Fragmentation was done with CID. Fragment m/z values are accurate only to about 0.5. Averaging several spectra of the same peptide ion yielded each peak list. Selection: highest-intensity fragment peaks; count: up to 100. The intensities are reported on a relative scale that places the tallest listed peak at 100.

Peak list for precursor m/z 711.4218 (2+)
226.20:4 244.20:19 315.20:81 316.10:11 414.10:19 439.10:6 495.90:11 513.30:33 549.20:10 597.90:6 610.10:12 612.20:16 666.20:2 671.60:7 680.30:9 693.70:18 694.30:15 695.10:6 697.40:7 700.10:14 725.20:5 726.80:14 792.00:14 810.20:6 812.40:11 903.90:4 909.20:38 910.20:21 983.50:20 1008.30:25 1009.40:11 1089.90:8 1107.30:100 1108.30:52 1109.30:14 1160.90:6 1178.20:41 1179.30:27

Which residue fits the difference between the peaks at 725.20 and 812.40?
gap=87.20; residue=serine (S); residue mass=87.03

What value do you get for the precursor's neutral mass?
1420.829 Da, i.e. (m/z − 1.00728) × 2.

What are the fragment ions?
{"y2": 244.20, "y3": 315.20, "y4": 414.10, "b4": 439.10, "b5": 495.90, "y5": 513.30, "y11(2+)": 549.20, "b6": 610.10, "y6": 612.20, "b7": 697.40, "y7": 725.20, "b8": 810.20, "y8": 812.40, "b9": 909.20, "b9 M+1": 910.20, "y10": 983.50, "b10": 1008.30, "b10 M+1": 1009.40, "b11": 1107.30, "b11 M+1": 1108.30, "b12": 1178.20, "b12 M+1": 1179.30}

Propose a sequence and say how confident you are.
Q(pyro)TLLGNSLVVVAPK
Confidence: near certain, 99%